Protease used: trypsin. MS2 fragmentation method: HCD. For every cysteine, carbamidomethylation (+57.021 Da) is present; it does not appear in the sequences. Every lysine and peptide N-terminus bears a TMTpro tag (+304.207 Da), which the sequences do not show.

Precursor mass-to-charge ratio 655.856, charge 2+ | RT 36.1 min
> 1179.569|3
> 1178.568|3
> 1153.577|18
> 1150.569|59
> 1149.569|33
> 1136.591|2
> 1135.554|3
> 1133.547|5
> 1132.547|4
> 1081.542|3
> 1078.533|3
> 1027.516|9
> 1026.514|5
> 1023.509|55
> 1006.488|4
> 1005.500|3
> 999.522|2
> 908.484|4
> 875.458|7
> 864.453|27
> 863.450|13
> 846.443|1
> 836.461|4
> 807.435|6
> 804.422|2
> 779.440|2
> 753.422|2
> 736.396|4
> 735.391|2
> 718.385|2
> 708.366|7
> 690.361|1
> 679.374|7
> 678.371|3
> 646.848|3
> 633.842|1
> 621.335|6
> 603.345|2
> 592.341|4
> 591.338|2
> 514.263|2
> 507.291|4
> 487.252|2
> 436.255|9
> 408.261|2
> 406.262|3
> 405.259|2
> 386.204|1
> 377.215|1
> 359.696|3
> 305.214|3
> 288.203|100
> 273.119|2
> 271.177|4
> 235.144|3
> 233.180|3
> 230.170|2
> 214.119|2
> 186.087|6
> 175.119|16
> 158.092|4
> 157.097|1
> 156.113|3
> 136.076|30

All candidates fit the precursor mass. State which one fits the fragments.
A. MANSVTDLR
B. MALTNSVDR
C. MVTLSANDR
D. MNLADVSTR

(A)
For the b and y ions, the match counts are 13 for A, 6 for B, 4 for C and 4 for D.

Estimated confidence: secure, 99%
Annotated peaks: {"y2": 288.203, "b7": 1023.509, "y1": 175.119, "b1": 436.255, "b4": 708.366, "y8": 875.458, "b3": 621.335, "b5": 807.435, "internal-AN": 186.087, "b7-NH3": 1006.488, "b2": 507.291, "y2-NH3": 271.177, "b6": 908.484, "y1-NH3": 158.092, "tag ion": 305.214, "prec-H2O++": 646.848, "b7-H2O": 1005.500, "a1": 408.261, "b8": 1136.591, "y7": 804.422, "internal-ANS": 273.119, "y4-NH3": 487.252, "a5": 779.440, "y5": 603.345, "y3-NH3": 386.204, "b4-H2O": 690.361}